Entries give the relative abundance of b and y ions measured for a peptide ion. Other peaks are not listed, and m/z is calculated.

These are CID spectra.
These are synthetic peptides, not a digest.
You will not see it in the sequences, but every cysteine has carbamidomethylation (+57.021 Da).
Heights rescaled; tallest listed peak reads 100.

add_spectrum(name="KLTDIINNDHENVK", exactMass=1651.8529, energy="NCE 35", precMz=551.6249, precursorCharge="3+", moz=np.array([229.634,242.186,246.181,313.666,343.234,360.224,371.180,428.201,456.761,458.261,485.223,489.267,514.275,541.765,571.345,582.804,598.307,626.326,647.325,655.820,684.429,704.347,706.344,741.353,753.881,762.886,798.472,855.396,912.515,969.438,1027.542,1082.522]), intensity=np.array([1,3,1,11,2,3,2,3,1,7,11,7,1,9,7,2,29,9,6,14,6,12,100,6,33,96,3,6,1,11,3,4]), ion=["b4++","b2","y2","y5++","b3","y3","y6++","y7++","b8++","b4","y8++","y4","b9++","y9++","b5","b10++","y10++","y5","b11++","y11++","b6","b12++","y12++","y6","b13++","y13++","b7","y7","b8","y8","b9","y9"])

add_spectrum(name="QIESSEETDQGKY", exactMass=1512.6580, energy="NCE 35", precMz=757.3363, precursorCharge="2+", moz=np.array([242.150,310.176,367.198,371.193,458.225,485.212,495.256,528.728,545.257,572.244,610.283,636.765,666.799,674.299,693.307,711.331,803.342,840.373,904.389,969.416,1019.416,1056.448,1143.480,1147.475,1204.496,1272.523,1332.591]), intensity=np.array([8,13,39,29,15,2,34,5,18,3,55,15,69,34,51,60,56,49,51,44,49,55,100,78,43,36,12]), ion=["b2","y2","y3","b3","b4","y8++","y4","y9++","b5","y10++","y5","y11++","b12++","b6","y12++","y6","b7","y7","b8","y8","b9","y9","y10","b10","b11","y11","b12"])

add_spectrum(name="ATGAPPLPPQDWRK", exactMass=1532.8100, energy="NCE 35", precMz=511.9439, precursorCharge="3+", moz=np.array([173.092,230.114,301.151,302.664,463.746,489.293,495.256,568.814,608.340,617.341,652.859,681.370]), intensity=np.array([3,3,15,2,6,2,1,5,2,100,4,58]), ion=["b2","b3","b4","y4++","y7++","y3","b6","y9++","b7","y10++","y11++","y12++"])

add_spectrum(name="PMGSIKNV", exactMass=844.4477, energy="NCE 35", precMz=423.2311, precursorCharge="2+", moz=np.array([229.101,232.129,286.122,307.670,360.224,364.692,373.154,374.705,473.308,486.238,560.340,614.333,617.362,728.376,748.402]), intensity=np.array([30,15,7,3,9,15,34,10,7,14,5,39,100,7,20]), ion=["b2","y2","b3","b6++","y3","b7++","b4","y7++","y4","b5","y5","b6","y6","b7","y7"])

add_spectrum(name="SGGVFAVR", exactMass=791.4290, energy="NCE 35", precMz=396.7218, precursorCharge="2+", moz=np.array([145.061,175.119,202.082,274.187,301.151,324.695,345.224,448.219,492.293,519.256,591.361,618.325,648.383]), intensity=np.array([3,4,7,8,46,2,15,9,100,3,4,3,10]), ion=["b2","y1","b3","y2","b4","y6++","y3","b5","y4","b6","y5","b7","y6"])

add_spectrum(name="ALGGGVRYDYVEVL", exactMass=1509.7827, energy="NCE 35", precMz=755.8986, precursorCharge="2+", moz=np.array([231.170,360.213,526.762,576.296,606.817,611.362,622.345,640.817,690.351,720.380,737.372,889.453,1052.516,1056.536,1151.584,1280.627]), intensity=np.array([2,2,2,5,1,2,1,84,100,1,4,3,6,1,12,18]), ion=["y2","y3","b10++","b11++","y10++","b7","y5","b12++","b13++","y13++","y6","b9","b10","y8","b11","b12"])

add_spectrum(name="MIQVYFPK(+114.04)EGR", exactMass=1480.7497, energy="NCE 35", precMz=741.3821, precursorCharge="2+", moz=np.array([232.140,245.132,350.690,361.183,373.190,424.225,472.259,505.756,555.291,603.321,619.320,635.322,654.326,675.862,700.374,782.391,847.442,879.443,1010.505,1109.574,1121.581,1237.632,1250.624,1307.645]), intensity=np.array([3,5,5,4,37,3,22,5,2,4,26,27,5,5,100,27,97,1,81,31,2,7,3,1]), ion=["y2","b2","y5++","y3","b3","y6++","b4","y7++","y8++","y4","y9++","b5","b10++","y10++","y5","b6","y6","b7","y7","y8","b8","y9","b9","b10"])

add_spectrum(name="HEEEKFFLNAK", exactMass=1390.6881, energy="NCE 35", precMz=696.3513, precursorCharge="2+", moz=np.array([218.150,267.109,296.676,332.193,370.211,396.151,434.258,445.277,474.217,498.779,525.194,530.759,563.301,587.780,592.345,623.299,627.822,653.289,739.414,800.357,867.509,947.426,996.551,1060.510,1125.594,1174.553,1245.590,1254.636]), intensity=np.array([5,41,2,17,1,12,1,17,2,5,27,5,2,4,35,28,35,28,41,9,32,17,37,28,100,15,8,28]), ion=["y2","b2","y5++","y3","y6++","b3","y7++","y4","b7++","y8++","b4","b8++","y9++","b9++","y5","b10++","y10++","b5","y6","b6","y7","b7","y8","b8","y9","b9","b10","y10"])

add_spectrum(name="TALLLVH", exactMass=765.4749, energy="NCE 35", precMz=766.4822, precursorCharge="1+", moz=np.array([255.145,286.176,368.229,399.260,481.313,512.344,594.397,611.413]), intensity=np.array([18,12,15,33,10,99,15,100]), ion=["y2","b3","y3","b4","y4","b5","y5","b6"])

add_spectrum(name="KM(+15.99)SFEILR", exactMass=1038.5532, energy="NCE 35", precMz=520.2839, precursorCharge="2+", moz=np.array([175.119,276.138,288.203,382.719,401.287,456.236,530.330,639.281,677.398,752.365,764.430,865.449,911.466]), intensity=np.array([6,12,6,3,15,15,9,6,12,3,76,9,100]), ion=["y1","b2","y2","y6++","y3","y7++","y4","b5","y5","b6","y6","b7","y7"])

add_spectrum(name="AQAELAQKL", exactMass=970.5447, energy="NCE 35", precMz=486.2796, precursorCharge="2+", moz=np.array([200.103,260.197,271.140,388.255,400.183,420.732,450.761,459.293,513.267,572.377,584.304,701.419,712.362,772.456,840.457]), intensity=np.array([41,22,14,10,15,27,11,24,21,18,14,27,32,100,14]), ion=["b2","y2","b3","y3","b4","b8++","y8++","y4","b5","y5","b6","y6","b7","y7","b8"])